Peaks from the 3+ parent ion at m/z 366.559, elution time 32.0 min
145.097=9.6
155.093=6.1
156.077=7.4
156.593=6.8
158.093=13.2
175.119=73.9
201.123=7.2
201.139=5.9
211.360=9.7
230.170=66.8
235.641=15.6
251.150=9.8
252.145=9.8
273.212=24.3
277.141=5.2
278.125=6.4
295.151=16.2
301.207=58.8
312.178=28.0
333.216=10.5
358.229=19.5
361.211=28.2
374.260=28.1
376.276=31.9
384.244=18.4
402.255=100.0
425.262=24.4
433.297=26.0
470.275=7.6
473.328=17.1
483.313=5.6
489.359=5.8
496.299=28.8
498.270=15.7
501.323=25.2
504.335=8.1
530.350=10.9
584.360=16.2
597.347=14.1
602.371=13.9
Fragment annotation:
m/z 175.119: y1 +R
m/z 312.178: y2 +H
m/z 156.593: y2²⁺
m/z 425.262: y3 +L
m/z 496.299: y4 +A
m/z 597.347: y5 +T
m/z 301.207: b1 +(tmt)-A
m/z 402.255: b2 +T
m/z 501.323: b3 +V
m/z 602.371: b4 +T
m/z 158.093: y1-NH3
m/z 295.151: y2-NH3
m/z 384.244: b2-H2O
m/z 483.313: b3-H2O
m/z 584.360: b4-H2O
m/z 273.212: a1
m/z 374.260: a2
m/z 473.328: a3
m/z 201.123: internal TV
m/z 251.150: internal LH
m/z 230.170: intact tag
Likeliest peptide: (tmt)-ATVTALHR [99%]
Calculated mass: 1096.6556 Da; Bond coverage: 7 of 7; Protein: Fructose-bisphosphate aldolase B (Aldob, Q91Y97); Position in protein: 252-259; Organism: Mus musculus; Observed mass: 1096.655 Da

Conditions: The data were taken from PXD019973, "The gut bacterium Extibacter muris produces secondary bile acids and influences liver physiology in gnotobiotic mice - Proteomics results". Species of origin: Mus musculus. Conditions of this sample: material: liver. The digestion used trypsin. The mass spectrometer was Q Exactive HF.